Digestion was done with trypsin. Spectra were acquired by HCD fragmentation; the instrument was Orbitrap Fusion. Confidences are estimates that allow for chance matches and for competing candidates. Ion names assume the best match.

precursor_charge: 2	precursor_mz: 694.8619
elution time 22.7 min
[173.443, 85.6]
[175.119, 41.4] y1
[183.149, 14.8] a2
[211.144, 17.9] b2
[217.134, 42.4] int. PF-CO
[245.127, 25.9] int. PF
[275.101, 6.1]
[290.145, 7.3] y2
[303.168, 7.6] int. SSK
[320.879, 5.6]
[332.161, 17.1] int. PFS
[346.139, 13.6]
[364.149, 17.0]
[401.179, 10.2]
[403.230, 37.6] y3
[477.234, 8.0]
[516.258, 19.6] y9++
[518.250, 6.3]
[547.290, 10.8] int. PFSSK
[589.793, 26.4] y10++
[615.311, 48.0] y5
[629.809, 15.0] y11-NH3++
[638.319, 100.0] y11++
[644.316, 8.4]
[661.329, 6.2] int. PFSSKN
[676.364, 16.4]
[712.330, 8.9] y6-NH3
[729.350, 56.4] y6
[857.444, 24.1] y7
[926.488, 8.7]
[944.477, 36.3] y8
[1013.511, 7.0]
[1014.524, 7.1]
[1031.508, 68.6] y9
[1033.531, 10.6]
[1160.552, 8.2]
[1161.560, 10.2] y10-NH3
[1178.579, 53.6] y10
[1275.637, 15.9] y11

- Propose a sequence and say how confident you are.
  * IPFSSKNPDIDR - 0.99

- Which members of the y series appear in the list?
  y1, y2, y3, y5, y6, y7, y8, y9, y10 and y11.